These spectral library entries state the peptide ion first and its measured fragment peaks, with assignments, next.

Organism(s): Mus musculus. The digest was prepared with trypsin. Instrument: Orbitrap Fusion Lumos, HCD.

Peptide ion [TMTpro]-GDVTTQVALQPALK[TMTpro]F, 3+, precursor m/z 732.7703
101.071	10	imm. Q
110.071	9	?
120.081	19	imm. F
141.102	9	internal PA-CO
157.134	8	internal AL-CO
167.082	7	?
169.097	14	internal PA
178.263	17	?
185.129	6	internal AL
212.103	10	internal TQ-H2O
213.087	6	?
230.114	18	internal TQ
230.170	16	?
294.694	13	?
305.215	23	cleaved tag
330.187	8	?
339.193	13	?
357.746	10	?
365.707	8	?
371.707	59	?
380.221	7	?
380.712	53	?
388.288	25	?
398.231	6	?
404.283	10	?
431.226	7	?
435.736	17	?
440.285	11	y5^2
444.741	28	?
451.320	33	?
453.746	19	?
461.305	7	?
477.263	27	b2
495.309	6	?
503.281	26	?
518.326	21	?
561.784	15	?
564.404	9	?
576.331	40	b3
578.793	6	?
588.379	28	?
598.389	34	y2
659.369	15	b4-H2O
677.379	55	b4
701.464	9	?
711.474	20	y3
714.485	19	internal PALK[TMTpro]
730.406	18	?
760.417	12	b5-H2O
778.428	24	b5
782.510	11	y4
848.532	11	?
861.447	10	?
862.462	6	?
878.486	6	a6
879.564	100	y5
888.477	11	b6-H2O
906.487	57	b6
975.491	18	?
990.602	11	y6-NH3
1005.553	17	b7
1076.592	24	b8
1189.676	6	b9
1251.601	10	?
Reliability: 0.99

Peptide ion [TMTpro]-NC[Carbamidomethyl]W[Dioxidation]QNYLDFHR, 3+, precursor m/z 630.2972
101.071	9	imm. Q
110.071	17	imm. H
116.016	5	?
120.081	6	imm. F
136.076	45	imm. Y
146.060	20	?
148.039	5	?
173.071	6	?
174.055	100	?
175.119	48	y1
178.258	12	?
202.050	15	?
226.082	5	?
230.170	11	?
250.119	5	?
252.146	5	?
267.637	7	?
285.134	6	internal FH
290.148	9	?
295.152	8	y2-NH3
305.215	13	cleaved tag
312.178	21	y2
323.225	6	?
353.678	4	?
375.688	4	?
391.262	5	a1
399.182	5	?
419.258	57	b1
420.241	5	?
433.274	4	?
436.284	10	?
442.220	6	y3-NH3
451.320	18	?
459.247	77	y3
488.279	14	?
505.305	21	?
551.293	12	a2
557.245	7	y4-NH3
574.274	67	y4
579.289	48	b2
584.257	4	?
596.315	100	?
601.765	6	?
635.332	7	?
670.334	5	y5-NH3
687.358	65	y5
697.342	9	?
769.363	12	a3
797.358	35	b3
814.381	6	?
850.422	41	y6
860.404	6	?
897.420	5	a4
925.417	15	b4
947.439	18	y7-NH3
964.464	34	y7
975.430	6	?
1022.429	6	b5-NH3
1039.459	21	b5
1058.470	8	?
1075.497	14	y8-NH3
1092.526	6	y8
1102.661	10	?
1103.669	13	?
Reliability: 0.90

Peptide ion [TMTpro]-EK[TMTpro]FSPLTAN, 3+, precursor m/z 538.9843
110.071	2	?
120.081	4	imm. F
145.097	6	internal TA-CO
167.056	3	?
173.092	7	internal TA
178.262	4	?
183.149	6	internal PL-CO
187.072	13	y2-NH3
204.098	15	y2
211.144	4	internal PL
230.171	4	?
232.177	2	?
294.182	14	internal PLT-H2O
299.062	6	?
300.062	10	?
301.059	9	?
305.146	3	y3
305.215	3	cleaved tag
312.192	3	internal PLT
361.555	4	?
367.558	4	?
381.214	2	?
384.574	3	?
388.288	2	?
417.036	3	?
418.035	6	?
419.786	2	?
424.778	3	b2-H2O^2
433.282	2	?
433.784	20	b2^2
434.257	5	b1
471.287	2	?
479.632	2	?
493.321	7	?
506.818	2	?
507.318	30	b3^2
528.838	2	?
535.830	2	?
536.837	13	?
541.327	3	?
541.829	38	b4-H2O^2
550.333	8	?
550.834	100	b4^2
568.361	7	?
585.363	5	?
590.355	3	b5-H2O^2
599.361	4	b5^2
641.906	22	?
655.402	3	?
655.903	35	b6^2
684.418	7	?
692.430	4	?
697.422	26	b7-H2O^2
705.929	2	?
706.427	12	b7^2
732.941	2	b8-H2O^2
940.526	3	?
941.527	3	?
945.544	3	?
946.544	3	?
1151.662	2	?
1155.681	2	?
1234.705	2	?
1239.718	3	?
Reliability: 0.99